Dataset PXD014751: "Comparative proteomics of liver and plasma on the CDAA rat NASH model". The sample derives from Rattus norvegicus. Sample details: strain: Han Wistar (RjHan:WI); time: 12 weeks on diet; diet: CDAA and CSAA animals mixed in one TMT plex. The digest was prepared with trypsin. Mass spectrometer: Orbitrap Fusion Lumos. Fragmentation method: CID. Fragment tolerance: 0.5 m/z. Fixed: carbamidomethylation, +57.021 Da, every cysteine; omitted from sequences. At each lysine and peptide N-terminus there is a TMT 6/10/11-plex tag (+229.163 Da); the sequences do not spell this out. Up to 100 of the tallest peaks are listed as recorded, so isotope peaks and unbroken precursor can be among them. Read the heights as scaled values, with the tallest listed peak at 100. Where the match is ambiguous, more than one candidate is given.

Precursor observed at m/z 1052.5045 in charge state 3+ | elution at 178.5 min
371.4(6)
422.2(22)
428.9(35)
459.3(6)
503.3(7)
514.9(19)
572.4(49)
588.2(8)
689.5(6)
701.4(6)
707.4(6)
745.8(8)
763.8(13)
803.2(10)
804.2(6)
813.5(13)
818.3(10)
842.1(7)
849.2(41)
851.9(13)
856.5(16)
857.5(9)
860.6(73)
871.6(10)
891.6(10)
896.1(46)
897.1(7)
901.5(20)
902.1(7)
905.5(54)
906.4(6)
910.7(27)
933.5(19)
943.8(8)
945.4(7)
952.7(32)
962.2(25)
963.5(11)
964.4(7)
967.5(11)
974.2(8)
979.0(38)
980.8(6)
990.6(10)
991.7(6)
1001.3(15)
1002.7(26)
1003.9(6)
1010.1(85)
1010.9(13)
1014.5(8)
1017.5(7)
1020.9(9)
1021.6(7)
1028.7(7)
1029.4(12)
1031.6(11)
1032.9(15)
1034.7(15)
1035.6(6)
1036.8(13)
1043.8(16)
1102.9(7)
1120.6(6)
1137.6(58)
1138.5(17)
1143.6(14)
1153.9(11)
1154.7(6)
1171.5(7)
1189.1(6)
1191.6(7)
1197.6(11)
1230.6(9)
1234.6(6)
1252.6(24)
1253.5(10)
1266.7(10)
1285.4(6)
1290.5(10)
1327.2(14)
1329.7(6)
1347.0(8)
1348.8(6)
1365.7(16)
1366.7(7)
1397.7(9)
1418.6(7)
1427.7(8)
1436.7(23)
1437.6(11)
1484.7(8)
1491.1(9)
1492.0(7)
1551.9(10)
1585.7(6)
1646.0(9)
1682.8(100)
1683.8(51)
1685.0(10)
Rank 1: RLLEDGDDFSLNDALDSSNSMQTVQR - very strong, 99%
Mods: only the fixed ones | Chemical formula: C127[13C]4H212N37[15N]O50S | Theoretical neutral mass: 3154.5040 Da | Precursor error: -3.9 ppm | Bond coverage: 16 of 25 | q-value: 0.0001 | Protein match: Keratin, type I cytoskeletal 18 (Krt18, Q5BJY9) | Residues: 375-400 | Measured neutral mass: 3154.492 Da
Marked peaks: 503.3 (y4) | 963.5 (y8) | 1137.6 (y10 +SS) | 1252.6 (y11 +D) | 1365.7 (y12 +L) | 1436.7 (y13 +A) | 1551.9 (y14 +D) | 933.5 (y17++ +SLN) | 371.4 (b4++) | 856.5 (b5 +D) | 428.9 (b5++) | 1028.7 (b7 +GD) | 514.9 (b7++) | 1143.6 (b8 +D) | 572.4 (b8++) | 689.5 (b10++ +FS) | 745.8 (b11++ +L) | 803.2 (b12++ +N) | 860.6 (b13++ +D) | 896.1 (b14++ +A) | 952.7 (b15++ +L) | 1010.1 (b16++ +D) | 1153.9 (b19++ +SSN) | 1197.6 (b20++ +S) | 1327.2 (b22++ +MQ) | 945.4 (y8-H2O) | 1120.6 (y10-NH3) | 1234.6 (y11-H2O) | 857.5 (b5 isotope) | 964.4 (y8 isotope) | 1138.5 (y10 isotope) | 1253.5 (y11 isotope) | 1366.7 (y12 isotope) | 1437.6 (y13 isotope)